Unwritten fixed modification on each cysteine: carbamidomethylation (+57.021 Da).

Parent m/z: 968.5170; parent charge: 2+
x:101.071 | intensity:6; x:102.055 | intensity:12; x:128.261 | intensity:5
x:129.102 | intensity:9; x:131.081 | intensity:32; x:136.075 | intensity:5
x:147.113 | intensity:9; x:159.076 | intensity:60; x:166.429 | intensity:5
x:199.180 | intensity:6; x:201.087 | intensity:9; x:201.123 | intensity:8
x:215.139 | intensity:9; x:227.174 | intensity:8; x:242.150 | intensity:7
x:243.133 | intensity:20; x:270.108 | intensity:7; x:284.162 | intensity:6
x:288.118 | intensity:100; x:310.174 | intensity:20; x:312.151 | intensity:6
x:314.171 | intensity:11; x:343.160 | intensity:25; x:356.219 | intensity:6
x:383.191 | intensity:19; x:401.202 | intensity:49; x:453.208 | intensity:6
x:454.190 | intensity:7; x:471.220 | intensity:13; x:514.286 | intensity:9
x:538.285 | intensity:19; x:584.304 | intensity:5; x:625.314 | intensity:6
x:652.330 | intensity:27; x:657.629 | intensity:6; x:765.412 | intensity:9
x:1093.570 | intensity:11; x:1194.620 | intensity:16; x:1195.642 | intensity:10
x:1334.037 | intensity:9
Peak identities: 147.113 = y1 +K; 310.174 = y2 +Y; 538.285 = y4 +DL; 652.330 = y5 +N; 765.412 = y6 +L; 159.076 = b2 +SA; 288.118 = b3 +E; 401.202 = b4 +L; 514.286 = b5 +L; 129.102 = y1-18; 270.108 = b3-18; 383.191 = b4-18; 625.314 = b6-18; 131.081 = a2; 199.180 = int(LL-28); 201.087 = int(AE); 201.123 = int(VT); 215.139 = int(EL-28); 227.174 = int(LL); 242.150 = int(IQ); 243.133 = int(EL); 314.171 = int(AEL); 343.160 = int(LND); 356.219 = int(ELL); 471.220 = int(QLND); 101.071 = imm. Q; 102.055 = imm. E; 136.075 = imm. Y
Assignment: SAELLEVTSIQLNDLYK
Probability correct: 0.99
Mods: none; Chemical formula: C86H142N20O30; Share of listed intensity explained: 85%; Bonds covered: 9 of 16; Order not fixed by the main ion series: S1-A2, E6-Q11, D14-L15

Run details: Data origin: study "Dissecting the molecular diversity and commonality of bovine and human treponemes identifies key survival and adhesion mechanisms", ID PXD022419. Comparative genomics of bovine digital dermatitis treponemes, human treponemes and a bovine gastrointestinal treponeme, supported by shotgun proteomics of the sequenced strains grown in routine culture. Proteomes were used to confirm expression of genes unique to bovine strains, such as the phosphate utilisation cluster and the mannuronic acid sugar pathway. Sample details: material: cell pellet. Protein cleavage by trypsin. Instrument for these spectra: Q Exactive.